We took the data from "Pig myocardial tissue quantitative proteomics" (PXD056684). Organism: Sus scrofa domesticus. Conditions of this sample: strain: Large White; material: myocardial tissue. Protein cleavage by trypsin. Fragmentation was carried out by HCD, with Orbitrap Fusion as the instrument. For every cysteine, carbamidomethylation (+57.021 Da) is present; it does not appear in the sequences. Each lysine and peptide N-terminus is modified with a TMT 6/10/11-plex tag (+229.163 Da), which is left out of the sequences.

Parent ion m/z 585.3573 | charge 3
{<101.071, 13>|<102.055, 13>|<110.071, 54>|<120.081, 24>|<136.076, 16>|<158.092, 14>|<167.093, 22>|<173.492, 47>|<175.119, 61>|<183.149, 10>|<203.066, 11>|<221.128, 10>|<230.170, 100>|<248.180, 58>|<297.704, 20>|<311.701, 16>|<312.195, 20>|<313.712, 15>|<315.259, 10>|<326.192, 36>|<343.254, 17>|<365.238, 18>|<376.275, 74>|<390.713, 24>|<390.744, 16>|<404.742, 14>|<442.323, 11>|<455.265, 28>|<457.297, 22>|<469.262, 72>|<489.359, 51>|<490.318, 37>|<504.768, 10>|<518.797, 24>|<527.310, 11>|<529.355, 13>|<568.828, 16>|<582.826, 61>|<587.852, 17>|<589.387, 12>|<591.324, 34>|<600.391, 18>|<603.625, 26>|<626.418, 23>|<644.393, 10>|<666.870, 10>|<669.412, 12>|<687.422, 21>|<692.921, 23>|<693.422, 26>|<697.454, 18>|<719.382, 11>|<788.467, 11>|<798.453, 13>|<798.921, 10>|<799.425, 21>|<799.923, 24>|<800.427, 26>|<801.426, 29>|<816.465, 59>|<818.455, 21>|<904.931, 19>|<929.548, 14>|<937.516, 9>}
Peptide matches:
* IVSASEIQAHLK (0.99)
Modifications: only the fixed ones | Elemental formula: C73[13C]8H138N18[15N]2O22 | Theoretical neutral mass: 1753.0504 Da | Precursor mass error: -0.2 ppm | Bond coverage: 11 of 11 | Order not shown by the fragments: none
Peaks accounted for: 101.071 (Q immonium), 102.055 (E immonium), 110.071 (H immonium), 230.170 (cleaved tag), 313.712 (y3++), 315.259 (a1), 343.254 (b1), 376.275 (y1), 404.742 (y5-NH3++), 442.323 (b2), 489.359 (y2), 529.355 (b3), 568.828 (y8-H2O++), 600.391 (b4), 626.418 (y3), 669.412 (b5-H2O), 687.422 (b5), 697.454 (y4), 788.467 (a6), 798.453 (b6-H2O), 816.465 (b6), 929.548 (b7)